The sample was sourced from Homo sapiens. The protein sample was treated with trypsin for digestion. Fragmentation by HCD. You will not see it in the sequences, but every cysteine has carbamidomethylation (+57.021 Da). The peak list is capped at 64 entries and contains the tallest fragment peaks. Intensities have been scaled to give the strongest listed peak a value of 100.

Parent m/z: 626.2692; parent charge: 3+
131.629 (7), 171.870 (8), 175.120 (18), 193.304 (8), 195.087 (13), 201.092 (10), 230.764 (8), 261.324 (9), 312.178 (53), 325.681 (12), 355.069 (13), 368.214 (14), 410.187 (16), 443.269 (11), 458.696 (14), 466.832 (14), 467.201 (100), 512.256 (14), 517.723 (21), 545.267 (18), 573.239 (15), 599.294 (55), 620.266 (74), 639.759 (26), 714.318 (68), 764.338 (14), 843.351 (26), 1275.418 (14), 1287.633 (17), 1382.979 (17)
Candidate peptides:
#1 GHRGHGSEDTEDSAEHR (confidence 99%)
Chemical formula: C72H109N29O31
Monoisotopic mass: 1875.7844 Da
Precursor mass error: +0.7 ppm
Share of listed intensity explained: 71%
Order taken from the database: G1-H2, R3-H5, G6-D9, A14-E15
Assignments: 175.120 -> y1, 195.087 -> b2, 312.178 -> y2, 467.201 -> b9 2+, 512.256 -> y4, 517.723 -> b10 2+, 545.267 -> b5, 573.239 -> b11-H2O 2+, 599.294 -> y5, 620.266 -> parent-H2O 3+, 639.759 -> b12 2+, 714.318 -> y6, 843.351 -> y7